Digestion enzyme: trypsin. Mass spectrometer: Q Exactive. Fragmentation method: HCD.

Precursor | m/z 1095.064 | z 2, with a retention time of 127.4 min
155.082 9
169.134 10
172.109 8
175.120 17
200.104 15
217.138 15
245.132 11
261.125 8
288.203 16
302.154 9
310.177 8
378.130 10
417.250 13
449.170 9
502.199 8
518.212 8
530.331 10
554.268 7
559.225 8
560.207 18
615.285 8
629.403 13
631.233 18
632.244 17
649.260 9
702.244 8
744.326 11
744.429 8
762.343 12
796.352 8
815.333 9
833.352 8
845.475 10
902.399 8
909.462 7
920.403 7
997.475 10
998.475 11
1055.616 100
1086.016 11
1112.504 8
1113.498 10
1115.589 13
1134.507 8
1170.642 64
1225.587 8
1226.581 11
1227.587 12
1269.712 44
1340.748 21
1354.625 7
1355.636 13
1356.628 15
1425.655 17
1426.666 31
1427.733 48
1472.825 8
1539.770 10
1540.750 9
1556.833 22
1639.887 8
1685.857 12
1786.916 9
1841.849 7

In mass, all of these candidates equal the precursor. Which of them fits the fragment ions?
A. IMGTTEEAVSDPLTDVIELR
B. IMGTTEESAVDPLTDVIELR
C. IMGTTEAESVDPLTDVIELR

IMGTTEESAVDPLTDVIELR, option B. Number of matched b and y ions: 16 for A, 19 for B and 17 for C.

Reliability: almost certain, 99%
What each peak is:
m/z 175.120: y1
m/z 288.203: y2
m/z 417.250: y3
m/z 530.331: y4
m/z 629.403: y5
m/z 744.429: y6
m/z 845.475: y7
m/z 1055.616: y9
m/z 1170.642: y10
m/z 1269.712: y11
m/z 1340.748: y12
m/z 1556.833: y14
m/z 1685.857: y15
m/z 1786.916: y16
m/z 245.132: b2
m/z 302.154: b3
m/z 762.343: b7
m/z 920.403: b9
m/z 1134.507: b11
m/z 615.285: b6-18
m/z 744.326: b7-18
m/z 902.399: b9-18
m/z 217.138: a2